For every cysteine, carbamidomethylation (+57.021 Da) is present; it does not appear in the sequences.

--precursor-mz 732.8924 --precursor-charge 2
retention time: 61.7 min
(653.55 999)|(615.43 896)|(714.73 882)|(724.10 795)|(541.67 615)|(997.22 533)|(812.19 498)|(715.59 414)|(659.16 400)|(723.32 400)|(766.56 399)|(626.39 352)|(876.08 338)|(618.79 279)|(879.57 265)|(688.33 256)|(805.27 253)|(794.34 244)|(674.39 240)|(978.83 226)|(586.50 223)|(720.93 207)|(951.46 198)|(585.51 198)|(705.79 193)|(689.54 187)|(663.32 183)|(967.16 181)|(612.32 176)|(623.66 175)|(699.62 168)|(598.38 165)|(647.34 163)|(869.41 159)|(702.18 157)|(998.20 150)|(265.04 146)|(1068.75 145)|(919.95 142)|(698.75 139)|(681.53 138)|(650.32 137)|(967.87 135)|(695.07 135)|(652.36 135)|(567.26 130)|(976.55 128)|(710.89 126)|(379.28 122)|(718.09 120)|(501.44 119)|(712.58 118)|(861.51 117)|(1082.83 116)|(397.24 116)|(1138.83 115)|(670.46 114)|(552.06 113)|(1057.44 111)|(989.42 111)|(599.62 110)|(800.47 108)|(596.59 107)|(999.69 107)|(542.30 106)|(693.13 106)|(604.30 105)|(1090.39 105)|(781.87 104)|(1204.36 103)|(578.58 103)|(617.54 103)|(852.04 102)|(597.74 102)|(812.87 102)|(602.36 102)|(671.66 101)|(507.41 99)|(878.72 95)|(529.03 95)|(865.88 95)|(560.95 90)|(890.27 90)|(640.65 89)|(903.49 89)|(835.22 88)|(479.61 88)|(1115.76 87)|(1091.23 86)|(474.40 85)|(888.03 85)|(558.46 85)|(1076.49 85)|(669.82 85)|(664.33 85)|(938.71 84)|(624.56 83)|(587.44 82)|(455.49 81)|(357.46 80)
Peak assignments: y3 +EDK[+6.0201] = 397.24 | y5 +QA = 596.59 | y6 +G = 653.55 | y7 +L = 766.56 | y8 +L = 879.57 | y9 +V = 978.83 | b5 = 586.50 | b6 +L = 699.62 | b10 = 1068.75 | b6-H2O = 681.53 | a5 = 558.46 | prec-H2O++ = 724.10 | b5 isotope = 587.44
Sequence: AWTQVLLGQAEDK[+6.0201]
Assignment confidence: near certain, 99%
Chemical formula: C59[13C]6H103N17O21; Monoisotopic mass: 1463.7716 Da; Precursor error: -0.9 ppm; Bonds covered: 6 of 12; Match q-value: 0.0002; Source protein: Cytoplasmic dynein 1 heavy chain 1 (Dync1h1, Q9JHU4); Species: Mus musculus; Order not shown by the fragments: A1-Q4, Q9-A10, E11-K13

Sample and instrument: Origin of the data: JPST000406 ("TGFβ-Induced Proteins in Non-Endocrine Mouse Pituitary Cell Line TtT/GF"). Source organism: Mus musculus. Experimental condition: strain: TtT/GF; material: cultured cells; silac mix: vehicle (light) and SB431542 TGFβ receptor I inhibitor (heavy); fraction: fraction 4. The digest was prepared with trypsin. Source instrument: LTQ Orbitrap. Expect fragment mass errors of up to 0.5 m/z.